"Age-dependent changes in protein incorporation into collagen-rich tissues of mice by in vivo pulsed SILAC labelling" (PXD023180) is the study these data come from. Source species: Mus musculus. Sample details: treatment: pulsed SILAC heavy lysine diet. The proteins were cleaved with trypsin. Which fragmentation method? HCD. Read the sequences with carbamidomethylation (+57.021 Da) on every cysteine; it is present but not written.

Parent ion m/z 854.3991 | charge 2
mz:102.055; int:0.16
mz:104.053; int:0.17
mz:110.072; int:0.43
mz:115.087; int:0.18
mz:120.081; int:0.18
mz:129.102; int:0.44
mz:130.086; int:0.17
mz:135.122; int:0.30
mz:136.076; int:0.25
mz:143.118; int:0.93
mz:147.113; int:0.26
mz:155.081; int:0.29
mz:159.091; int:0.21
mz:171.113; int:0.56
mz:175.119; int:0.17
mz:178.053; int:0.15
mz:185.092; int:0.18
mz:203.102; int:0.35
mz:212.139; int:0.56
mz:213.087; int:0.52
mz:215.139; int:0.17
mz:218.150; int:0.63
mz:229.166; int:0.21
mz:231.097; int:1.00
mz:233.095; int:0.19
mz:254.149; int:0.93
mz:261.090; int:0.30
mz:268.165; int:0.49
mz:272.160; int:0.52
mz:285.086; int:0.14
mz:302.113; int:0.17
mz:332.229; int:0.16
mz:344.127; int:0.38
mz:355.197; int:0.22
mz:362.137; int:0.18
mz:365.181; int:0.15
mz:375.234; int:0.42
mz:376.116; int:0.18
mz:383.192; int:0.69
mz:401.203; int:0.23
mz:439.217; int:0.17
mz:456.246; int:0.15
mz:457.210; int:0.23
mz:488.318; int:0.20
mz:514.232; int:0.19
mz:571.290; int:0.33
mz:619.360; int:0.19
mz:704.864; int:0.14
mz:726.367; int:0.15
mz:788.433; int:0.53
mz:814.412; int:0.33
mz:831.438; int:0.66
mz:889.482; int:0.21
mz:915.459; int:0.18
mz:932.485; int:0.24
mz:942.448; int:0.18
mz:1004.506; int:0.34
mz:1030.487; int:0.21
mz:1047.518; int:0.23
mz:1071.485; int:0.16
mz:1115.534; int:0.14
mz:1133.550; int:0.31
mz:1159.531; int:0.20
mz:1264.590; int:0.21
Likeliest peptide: GLTEMEDTPDMLR(+0.98)AK
Match probability: 0.90
Intensity explained: 63%
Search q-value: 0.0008
Measured neutral mass: 1706.784 Da
Order not fixed by the main ion series: G1-L2, M5-E6, P9-D10
What each peak is:
- y1+, 147.11
- y2+, 218.15
- y3+, 375.23
- y4+, 488.32
- y5+, 619.36
- y7+, 831.44
- y8+, 932.49
- y9+, 1047.52
- b2+, 171.11
- b3+, 272.16
- b4+, 401.20
- y1-H2O+, 129.10
- y1-NH3+, 130.09
- y7-NH3+, 814.41
- y8-NH3+, 915.46
- y9-NH3+, 1030.49
- y10-NH3+, 1159.53
- b3-H2O+, 254.15
- b4-H2O+, 383.19
- b5-H2O+, 514.23
- a2+, 143.12
- int. PD-CO, 185.09
- int. TE-CO, 203.10
- int. PD, 213.09
- int. LT, 215.14
- int. TE, 231.10
- int. EM-CO, 233.10
- int. EM, 261.09
- int. PDM, 344.13
- int. TEM, 362.14
- int. MED, 376.12
- int. PDML, 457.21
- immonium E, 102.06
- immonium M, 104.05